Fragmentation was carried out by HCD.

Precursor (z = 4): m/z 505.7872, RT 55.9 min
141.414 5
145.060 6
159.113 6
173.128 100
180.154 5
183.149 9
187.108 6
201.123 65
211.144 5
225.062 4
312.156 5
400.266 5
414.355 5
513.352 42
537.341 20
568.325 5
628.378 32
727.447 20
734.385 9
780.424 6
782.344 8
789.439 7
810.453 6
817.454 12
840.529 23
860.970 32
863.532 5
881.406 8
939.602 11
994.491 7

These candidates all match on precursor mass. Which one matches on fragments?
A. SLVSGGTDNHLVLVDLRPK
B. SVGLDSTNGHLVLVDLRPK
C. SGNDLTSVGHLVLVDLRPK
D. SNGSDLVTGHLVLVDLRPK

A = SLVSGGTDNHLVLVDLRPK. Ion matches (b and y): 9 for A, 7 for B, 7 for C and 6 for D.

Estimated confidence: 99%
Ion assignments:
400.266,y3
513.352,y4
628.378,y5
727.447,y6
840.529,y7
939.602,y8
817.454,y15++
860.970,y16++
201.123,b2
780.424,y14-NH3++
173.128,a2
145.060,int SG
159.113,int VS-CO
187.108,int VS